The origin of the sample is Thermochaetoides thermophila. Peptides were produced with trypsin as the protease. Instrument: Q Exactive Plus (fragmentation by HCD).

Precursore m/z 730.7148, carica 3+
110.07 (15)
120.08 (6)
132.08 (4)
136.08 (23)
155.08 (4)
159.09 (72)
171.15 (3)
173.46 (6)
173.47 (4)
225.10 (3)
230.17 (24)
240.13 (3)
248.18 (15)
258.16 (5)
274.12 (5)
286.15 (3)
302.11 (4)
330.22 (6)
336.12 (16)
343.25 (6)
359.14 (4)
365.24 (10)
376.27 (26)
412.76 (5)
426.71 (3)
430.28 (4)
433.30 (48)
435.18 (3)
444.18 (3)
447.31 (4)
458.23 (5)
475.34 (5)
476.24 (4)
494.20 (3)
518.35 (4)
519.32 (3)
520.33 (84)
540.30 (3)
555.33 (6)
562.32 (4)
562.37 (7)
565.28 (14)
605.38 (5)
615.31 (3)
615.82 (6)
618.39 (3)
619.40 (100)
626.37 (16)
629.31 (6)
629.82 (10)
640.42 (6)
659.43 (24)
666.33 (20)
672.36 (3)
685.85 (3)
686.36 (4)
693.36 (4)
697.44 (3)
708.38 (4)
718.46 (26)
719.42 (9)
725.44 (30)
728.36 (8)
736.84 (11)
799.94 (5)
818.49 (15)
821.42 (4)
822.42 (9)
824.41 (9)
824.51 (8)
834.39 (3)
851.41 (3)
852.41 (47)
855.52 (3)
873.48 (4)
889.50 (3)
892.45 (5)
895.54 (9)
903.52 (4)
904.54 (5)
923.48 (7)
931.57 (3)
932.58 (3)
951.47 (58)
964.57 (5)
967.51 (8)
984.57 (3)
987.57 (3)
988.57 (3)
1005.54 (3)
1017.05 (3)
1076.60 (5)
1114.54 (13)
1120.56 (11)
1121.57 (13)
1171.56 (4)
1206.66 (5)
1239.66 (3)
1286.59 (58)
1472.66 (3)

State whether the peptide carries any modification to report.
Yes. Mods: a TMT 6/10/11-plex tag on the N-terminus and a TMT 6/10/11-plex tag on K15.

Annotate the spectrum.
136.08: imm(Y)
159.09: imm(W)
230.17: intact tag
258.16: internal WV-CO
274.12: internal DW-CO
286.15: internal WV
302.11: internal DW
336.12: internal YGD
359.14: internal GDW
365.24: a1
376.27: y1
433.30: y2
435.18: internal VYGD
520.33: y3
565.28: b3
619.40: y4
666.33: b4
718.46: y5
824.41: a5
834.39: b5-H2O
852.41: b5
904.54: y6
923.48: a6
951.47: b6
1076.60: y8
1114.54: b7
1171.56: b8
1239.66: y9
1286.59: b9
1472.66: b10

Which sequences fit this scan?
(+229.16)-YGDTWVYGDWVVSGK(+229.16)
P(correct): 99%

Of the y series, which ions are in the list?
y1, y2, y3, y4, y5, y6, y8 and y9.